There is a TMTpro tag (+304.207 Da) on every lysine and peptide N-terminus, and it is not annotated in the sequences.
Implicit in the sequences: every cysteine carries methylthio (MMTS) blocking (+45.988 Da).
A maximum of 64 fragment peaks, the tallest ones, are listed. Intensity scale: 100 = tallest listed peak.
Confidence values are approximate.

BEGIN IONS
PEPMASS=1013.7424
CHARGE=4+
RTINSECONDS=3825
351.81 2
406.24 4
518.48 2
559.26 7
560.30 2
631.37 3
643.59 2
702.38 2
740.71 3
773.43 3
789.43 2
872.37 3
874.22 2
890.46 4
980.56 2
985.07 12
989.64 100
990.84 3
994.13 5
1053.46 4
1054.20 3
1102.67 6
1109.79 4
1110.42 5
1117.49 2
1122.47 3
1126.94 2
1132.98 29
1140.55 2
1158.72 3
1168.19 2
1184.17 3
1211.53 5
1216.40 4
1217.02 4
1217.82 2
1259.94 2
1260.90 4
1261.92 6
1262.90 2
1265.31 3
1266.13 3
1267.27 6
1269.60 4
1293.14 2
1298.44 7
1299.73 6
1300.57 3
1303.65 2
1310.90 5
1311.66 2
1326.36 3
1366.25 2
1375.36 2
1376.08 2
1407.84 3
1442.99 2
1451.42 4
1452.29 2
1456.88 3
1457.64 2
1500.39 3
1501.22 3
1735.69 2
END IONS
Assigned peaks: b1 406.24, y5 559.26, y5 M+1 560.30, b3 631.37, b4 702.38, b5 789.43, b6-H2O 872.37, b6 890.46, precursor-H3PO4(4+) 989.64, y13(2+) 1102.67, b22-H3PO4(3+) 1132.98, b8 1140.55, b9 1303.65, y18-H3PO4(2+) 1326.36, y18(2+) 1375.36, y19-H3PO4(2+) 1407.84, y20-H3PO4(2+) 1451.42, y19(2+) 1456.88, y20(2+) 1500.39, b13 1735.69
Peptide call: TPQASTYSYETSDLCYTAEKKS[Phospho]PSEAR
Reliability: strong
Modifications: phosphorylation on S22 | Intensity explained: 55% | Backbone bonds with an ion: 11 of 26 | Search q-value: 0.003 | From protein: Microtubule-associated protein 1B (MAP1B, P46821) | Protein positions: 2051-2077 | Species: Homo sapiens | Order not shown by the fragments: P2-Q3, E10-D13, C15-S22, P23-R27

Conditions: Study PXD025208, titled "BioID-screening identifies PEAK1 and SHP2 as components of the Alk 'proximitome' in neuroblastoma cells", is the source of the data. The sample was sourced from Homo sapiens. The sample: strain: neuroblastoma cell line expressing inducible ALK-BirA*; material: cells; extract: streptavidin pull-down of biotinylated proteins. Enzyme used for proteolysis: trypsin. Spectra from Orbitrap Fusion Lumos, fragmentation method CID. Fragment tolerance: 0.5 m/z.